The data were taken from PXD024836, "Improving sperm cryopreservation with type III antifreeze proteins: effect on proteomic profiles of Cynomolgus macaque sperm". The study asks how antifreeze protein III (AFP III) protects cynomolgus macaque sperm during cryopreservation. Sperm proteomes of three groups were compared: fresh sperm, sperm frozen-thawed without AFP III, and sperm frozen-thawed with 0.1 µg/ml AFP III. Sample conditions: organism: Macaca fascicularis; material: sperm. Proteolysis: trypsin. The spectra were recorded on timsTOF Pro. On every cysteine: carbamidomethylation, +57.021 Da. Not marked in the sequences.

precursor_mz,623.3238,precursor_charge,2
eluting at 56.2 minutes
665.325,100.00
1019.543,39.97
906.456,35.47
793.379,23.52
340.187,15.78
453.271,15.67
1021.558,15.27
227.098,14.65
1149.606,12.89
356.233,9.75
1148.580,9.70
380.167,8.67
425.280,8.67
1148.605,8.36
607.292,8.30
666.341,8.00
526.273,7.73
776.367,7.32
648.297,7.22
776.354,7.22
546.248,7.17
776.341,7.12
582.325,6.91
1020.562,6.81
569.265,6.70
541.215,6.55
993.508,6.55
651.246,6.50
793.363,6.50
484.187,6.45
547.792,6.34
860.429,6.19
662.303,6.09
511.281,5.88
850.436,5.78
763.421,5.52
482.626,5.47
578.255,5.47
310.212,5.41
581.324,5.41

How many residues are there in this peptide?
A total of 10 residues.

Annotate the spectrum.
665.325  y5
793.379  y6 +Q
906.456  y7 +L
1019.543  y8 +L
1148.605  y9 +E
227.098  b2 +PE
340.187  b3 +L
453.271  b4 +L
581.324  b5 +Q
648.297  y5-NH3
776.354  y6-NH3

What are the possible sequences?
PELLQPYTER [near certain, 99%]

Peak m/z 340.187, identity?
The signal at m/z 340.187 is annotated b3: the first 3 residues (PEL), charge 1+.